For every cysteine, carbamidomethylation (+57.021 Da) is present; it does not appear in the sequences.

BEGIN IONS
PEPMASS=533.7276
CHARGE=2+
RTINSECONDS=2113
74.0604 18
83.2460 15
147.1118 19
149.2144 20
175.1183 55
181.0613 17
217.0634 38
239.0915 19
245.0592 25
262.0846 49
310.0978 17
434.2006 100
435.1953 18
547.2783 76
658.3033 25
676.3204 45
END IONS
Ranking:
1. M(ox)NEELGSDR (confident)
Elemental formula: C40H67N13O19S | Monoisotopic mass: 1065.4397 Da | Taxon: Streptococcus pneumoniae | Neutral mass: 1065.441 Da
Interpreted peaks: 175.1183 -> y1; 245.0592 -> b2-NH3; 262.0846 -> b2; 434.2006 -> y4; 547.2783 -> y5; 658.3033 -> y6-H2O; 676.3204 -> y6

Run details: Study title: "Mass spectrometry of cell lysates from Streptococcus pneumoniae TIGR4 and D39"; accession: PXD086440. The study covers Streptococcus pneumoniae TIGR4 and Streptococcus pneumoniae D39. Filtered lysates separated on Superdex 75 SEC; fractions 4-5 concentrated (10 kDa cutoff), run on 12% SDS-PAGE, Coomassie-stained bands excised and trypsin-digested; LC-MS/MS on Q Exactive HF. The digesting enzyme was trypsin. MS instrument: Q Exactive HF.